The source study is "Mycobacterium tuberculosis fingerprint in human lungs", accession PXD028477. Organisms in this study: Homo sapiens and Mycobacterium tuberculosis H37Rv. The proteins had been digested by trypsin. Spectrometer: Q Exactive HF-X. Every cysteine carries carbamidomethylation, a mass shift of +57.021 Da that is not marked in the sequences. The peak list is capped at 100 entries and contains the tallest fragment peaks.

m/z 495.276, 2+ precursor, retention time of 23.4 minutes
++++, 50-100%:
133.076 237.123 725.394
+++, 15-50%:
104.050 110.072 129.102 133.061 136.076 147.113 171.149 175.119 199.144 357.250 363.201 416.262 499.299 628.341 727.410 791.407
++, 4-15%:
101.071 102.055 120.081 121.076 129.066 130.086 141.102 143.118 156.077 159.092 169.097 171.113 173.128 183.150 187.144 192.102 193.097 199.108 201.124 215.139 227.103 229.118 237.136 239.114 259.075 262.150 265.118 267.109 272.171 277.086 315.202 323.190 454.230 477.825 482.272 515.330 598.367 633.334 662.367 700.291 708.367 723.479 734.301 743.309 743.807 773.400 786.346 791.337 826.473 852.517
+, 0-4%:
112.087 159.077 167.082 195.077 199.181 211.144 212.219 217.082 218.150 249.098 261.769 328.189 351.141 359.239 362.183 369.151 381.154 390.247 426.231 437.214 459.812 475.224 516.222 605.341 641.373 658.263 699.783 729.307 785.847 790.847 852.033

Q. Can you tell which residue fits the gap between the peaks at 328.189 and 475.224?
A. Observed 147.035, residue mass 147.035, matched to methionine (M) with oxidation.

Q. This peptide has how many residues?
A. The peptide is 9 residues long.

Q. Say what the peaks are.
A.
ion	m/z
y1 +R	175.119
y3 +AL	359.239
y4 +G	416.262
y5 +V	515.330
y6 +M(ox)	662.367
y7 +E	791.407
b2 +VV	199.144
b3 +E	328.189
b4 +M(ox)	475.224
y6-CH4SO	598.367
y7-CH4SO	727.410
y7-H2O	773.400
y8-CH4SO	826.473
a2	171.149
imm E	102.055
imm R-NH3	112.087

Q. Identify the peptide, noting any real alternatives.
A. VVEM(ox)VGALR - 99%
Probably co-isolated: HELGPVPIK/2 at m/z 495.29, with y1 147.113, b2 267.109, y3 357.250, b4 437.214, b6 633.334, y7 723.479, y8 852.517